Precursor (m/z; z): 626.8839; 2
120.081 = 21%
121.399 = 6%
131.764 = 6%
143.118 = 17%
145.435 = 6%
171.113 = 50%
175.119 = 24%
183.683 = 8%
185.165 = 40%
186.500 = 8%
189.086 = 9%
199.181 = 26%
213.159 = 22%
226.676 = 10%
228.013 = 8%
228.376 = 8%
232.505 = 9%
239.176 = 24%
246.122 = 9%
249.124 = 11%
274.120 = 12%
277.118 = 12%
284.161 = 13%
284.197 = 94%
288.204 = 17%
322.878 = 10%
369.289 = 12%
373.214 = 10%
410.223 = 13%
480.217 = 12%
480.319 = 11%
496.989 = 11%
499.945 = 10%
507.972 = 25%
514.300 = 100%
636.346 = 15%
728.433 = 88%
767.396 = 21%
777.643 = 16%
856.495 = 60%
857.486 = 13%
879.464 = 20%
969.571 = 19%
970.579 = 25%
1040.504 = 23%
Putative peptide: AVILQTLPQ(deam)LR - 99%
Molecular formula: C57H101N15O16
Mass error: -1.5 ppm
Explained intensity: 54%
Cleavages seen: 7 of 10
Taxon: Homo sapiens
Neutral mass: 1251.753 Da
Order not shown by the fragments: A1-V2, T6-L7, P8-Q9
Annotated peaks:
* 175.119 = y1
* 288.204 = y2
* 514.300 = y4
* 728.433 = y6
* 856.495 = y7
* 969.571 = y8
* 171.113 = b2
* 284.197 = b3
* 143.118 = a2
* 185.165 = int(VI-CO)
* 213.159 = int(VI)

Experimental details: Organism: Homo sapiens. Proteins were digested with trypsin. The data were collected using HCD fragmentation.